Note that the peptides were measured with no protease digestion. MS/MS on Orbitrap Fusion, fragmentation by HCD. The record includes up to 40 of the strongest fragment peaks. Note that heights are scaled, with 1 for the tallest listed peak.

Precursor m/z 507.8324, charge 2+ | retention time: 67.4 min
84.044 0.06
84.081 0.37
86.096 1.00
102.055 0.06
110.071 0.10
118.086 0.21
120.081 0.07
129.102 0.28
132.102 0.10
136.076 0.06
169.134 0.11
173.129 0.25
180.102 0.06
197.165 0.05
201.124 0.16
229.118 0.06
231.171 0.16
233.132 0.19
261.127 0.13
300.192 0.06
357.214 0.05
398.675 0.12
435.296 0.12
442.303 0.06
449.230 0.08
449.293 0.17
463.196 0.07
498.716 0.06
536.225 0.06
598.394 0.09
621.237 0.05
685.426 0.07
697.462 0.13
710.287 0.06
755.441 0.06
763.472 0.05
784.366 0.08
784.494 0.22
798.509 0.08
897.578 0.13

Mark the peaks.
y1 = 118.086 | y2 = 231.171 | b5 = 598.394 | b6 = 697.462 | b7 = 784.494 | b8 = 897.578 | b8^2 = 449.293 | y3-H2O = 300.192 | int. SL-CO = 173.129 | int. SL = 201.124 | int. DI = 229.118 | int. LKD = 357.214 | imm(K-NH3) = 84.081 | imm(L/I) = 86.096

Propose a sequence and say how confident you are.
KLKDIVSLV, highly likely